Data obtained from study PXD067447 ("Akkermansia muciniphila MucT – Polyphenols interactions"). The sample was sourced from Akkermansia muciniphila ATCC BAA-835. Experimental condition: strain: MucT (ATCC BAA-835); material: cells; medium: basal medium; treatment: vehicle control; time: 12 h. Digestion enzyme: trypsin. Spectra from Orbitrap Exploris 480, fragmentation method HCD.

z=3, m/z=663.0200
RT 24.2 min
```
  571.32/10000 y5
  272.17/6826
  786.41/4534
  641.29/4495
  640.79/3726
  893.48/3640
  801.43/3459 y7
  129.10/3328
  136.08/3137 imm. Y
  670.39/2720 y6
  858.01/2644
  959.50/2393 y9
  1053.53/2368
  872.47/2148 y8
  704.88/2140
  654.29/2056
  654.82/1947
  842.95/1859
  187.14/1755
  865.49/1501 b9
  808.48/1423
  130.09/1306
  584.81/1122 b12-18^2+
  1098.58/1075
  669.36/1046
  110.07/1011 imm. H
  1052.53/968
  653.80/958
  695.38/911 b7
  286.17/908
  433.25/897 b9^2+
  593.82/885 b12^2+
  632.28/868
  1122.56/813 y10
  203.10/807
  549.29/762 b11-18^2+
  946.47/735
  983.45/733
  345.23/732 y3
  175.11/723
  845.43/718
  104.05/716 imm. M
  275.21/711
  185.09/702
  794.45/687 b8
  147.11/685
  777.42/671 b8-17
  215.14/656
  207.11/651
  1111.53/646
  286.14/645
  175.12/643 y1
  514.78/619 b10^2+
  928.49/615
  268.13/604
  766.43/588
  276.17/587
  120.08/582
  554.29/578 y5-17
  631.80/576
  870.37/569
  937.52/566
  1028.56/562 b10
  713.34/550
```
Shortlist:
  TGKHATVVAYSAMVPEAVR, high
Chemical formula: C87H143N25O26S
Theoretical neutral mass: 1986.0357 Da
Intensity explained: 37%
Taxon: Akkermansia muciniphila
Measured neutral mass: 1986.038 Da
Order taken from the database: T1-V7, P15-E16, A17-V18